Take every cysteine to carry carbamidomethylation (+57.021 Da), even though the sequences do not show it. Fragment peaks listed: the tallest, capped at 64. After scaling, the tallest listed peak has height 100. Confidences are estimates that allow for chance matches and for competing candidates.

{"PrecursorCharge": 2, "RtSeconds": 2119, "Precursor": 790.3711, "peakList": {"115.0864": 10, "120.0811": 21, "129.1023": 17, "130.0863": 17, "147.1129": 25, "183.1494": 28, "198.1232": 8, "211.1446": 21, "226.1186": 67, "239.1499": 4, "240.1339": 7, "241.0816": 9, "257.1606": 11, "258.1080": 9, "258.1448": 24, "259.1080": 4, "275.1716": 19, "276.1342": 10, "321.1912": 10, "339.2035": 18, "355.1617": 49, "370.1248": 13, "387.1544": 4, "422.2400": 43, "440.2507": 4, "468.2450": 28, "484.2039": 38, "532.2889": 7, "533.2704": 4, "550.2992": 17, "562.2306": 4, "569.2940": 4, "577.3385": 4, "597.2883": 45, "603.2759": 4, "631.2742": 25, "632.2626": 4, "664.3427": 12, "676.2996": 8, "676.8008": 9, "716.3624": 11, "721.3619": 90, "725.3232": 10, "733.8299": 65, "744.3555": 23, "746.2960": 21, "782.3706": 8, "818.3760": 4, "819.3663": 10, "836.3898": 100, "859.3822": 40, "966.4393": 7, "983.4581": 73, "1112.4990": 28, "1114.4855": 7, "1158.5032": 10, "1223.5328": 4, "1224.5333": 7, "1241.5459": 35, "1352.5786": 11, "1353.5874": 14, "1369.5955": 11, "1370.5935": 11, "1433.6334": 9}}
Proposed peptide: IPQEEFDGNQFQK, 50%; LPQEEFDGNQFQK, 50%
Peak assignments under the best match:
| m/z | ion |
|---|---|
| 120.08 | imm(F) |
| 129.10 | y1-18 |
| 130.09 | y1-17 |
| 147.11 | y1 |
| 183.15 | a2 |
| 198.12 | internal-PQ-28 |
| 211.14 | b2 |
| 226.12 | internal-PQ |
| 257.16 | y2-18 |
| 258.11 | internal-QE |
| 258.14 | y2-17 |
| 275.17 | y2 |
| 276.13 | internal-QF |
| 321.19 | b3-18 |
| 339.20 | b3 |
| 355.16 | internal-PQE |
| 387.15 | internal-QEE |
| 422.24 | y3 |
| 440.25 | a4 |
| 468.25 | b4 |
| 484.20 | internal-PQEE |
| 532.29 | y4-18 |
| 533.27 | y4-17 |
| 550.30 | y4 |
| 569.29 | a5 |
| 597.29 | b5 |
| 631.27 | internal-PQEEF |
| 664.34 | y5 |
| 676.30 | y11-18^2+ |
| 676.80 | y11-18^2+ M+1 |
| 716.36 | a6 |
| 721.36 | y6 |
| 725.32 | y12-17^2+ |
| 733.83 | y12^2+ |
| 744.36 | b6 |
| 746.30 | internal-PQEEFD |
| 818.38 | y7-18 |
| 819.37 | y7-17 |
| 836.39 | y7 |
| 859.38 | b7 |
| 966.44 | y8-17 |
| 983.46 | y8 |
| 1112.50 | y9 |
| 1158.50 | b10 |
| 1223.53 | y10-18 |
| 1241.55 | y10 |
| 1352.58 | y11-17 |
| 1353.59 | y11-17 M+1 |
| 1369.60 | y11 |
| 1370.59 | y11 M+1 |
| 1433.63 | b12 |

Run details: The sample was prepared from Homo sapiens. The peptides come from proteins digested with trypsin. The spectra were recorded with HCD fragmentation.